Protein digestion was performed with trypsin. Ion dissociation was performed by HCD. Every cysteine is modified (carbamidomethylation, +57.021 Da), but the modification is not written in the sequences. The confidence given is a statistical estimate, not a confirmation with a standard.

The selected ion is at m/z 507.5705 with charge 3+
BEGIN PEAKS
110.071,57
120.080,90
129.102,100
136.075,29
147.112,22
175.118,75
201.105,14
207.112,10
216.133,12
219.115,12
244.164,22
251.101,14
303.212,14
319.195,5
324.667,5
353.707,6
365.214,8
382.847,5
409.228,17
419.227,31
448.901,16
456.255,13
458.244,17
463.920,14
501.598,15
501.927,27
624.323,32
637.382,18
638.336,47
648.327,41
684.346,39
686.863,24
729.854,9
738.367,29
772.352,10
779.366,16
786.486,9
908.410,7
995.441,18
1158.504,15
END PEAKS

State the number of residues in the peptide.
12 amino acid residues.

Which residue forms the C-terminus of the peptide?
The residue is arginine (R).

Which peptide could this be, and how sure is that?
FSKYSEMSEEKR 99%

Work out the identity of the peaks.
120.080 (F immonium); 175.118 (y1); 648.327 (y5); 136.075 (Y immonium); 995.441 (y8); 779.366 (y6); 1158.504 (y9); 303.212 (y2); 207.112 (a2); 908.410 (y7); 324.667 (y5++)

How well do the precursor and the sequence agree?
The m/z should be 507.5732 in theory, so the error is -5.3 ppm.

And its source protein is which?
U2 snRNP-associated SURP motif-containing protein (U2SURP, O15042), residues 830 to 841.

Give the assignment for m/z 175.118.
The signal at m/z 175.118 corresponds to y1, namely the last residue (R), charge 1+.